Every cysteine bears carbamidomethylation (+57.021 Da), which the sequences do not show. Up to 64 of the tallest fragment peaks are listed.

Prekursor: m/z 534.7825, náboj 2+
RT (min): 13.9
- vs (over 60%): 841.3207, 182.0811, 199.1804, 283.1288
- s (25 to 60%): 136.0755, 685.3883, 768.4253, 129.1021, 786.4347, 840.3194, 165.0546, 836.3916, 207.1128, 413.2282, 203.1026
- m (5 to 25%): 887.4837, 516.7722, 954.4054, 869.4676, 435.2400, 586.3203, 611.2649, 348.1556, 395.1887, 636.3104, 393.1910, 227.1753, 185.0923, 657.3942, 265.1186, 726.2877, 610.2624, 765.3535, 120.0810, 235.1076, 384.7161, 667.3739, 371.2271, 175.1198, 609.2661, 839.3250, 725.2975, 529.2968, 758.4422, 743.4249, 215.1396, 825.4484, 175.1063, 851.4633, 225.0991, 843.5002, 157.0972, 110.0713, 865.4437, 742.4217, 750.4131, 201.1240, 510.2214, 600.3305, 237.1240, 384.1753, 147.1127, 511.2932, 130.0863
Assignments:
182.08	y1+ +Y
283.13	y2+ +T
384.18	y3+ +T
371.23	b3+ +KLE
529.30	b5+ +GT
586.32	b6+ +G
685.39	b7+ +V
786.43	b8+ +T
887.48	b9+ +T
265.12	y2-H2O+
667.37	b7-H2O+
768.43	b8-H2O+
384.72	b8-H2O++
869.47	b9-H2O+
435.24	b9-H2O++
657.39	a7+
758.44	a8+
136.08	Imm-Y
Candidate sequences:
* KLEGTGVTTY (99%)
Modifications: none
Matched intensity: 40%
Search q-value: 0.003
Order not fixed by the main ion series: K1-E3, G4-T5

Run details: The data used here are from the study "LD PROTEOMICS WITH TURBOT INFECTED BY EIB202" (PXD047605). The sample under study is from Scophthalmus maximus. Cleaved with trypsin. Peptides were fragmented with HCD and the spectra were recorded on Q Exactive HF.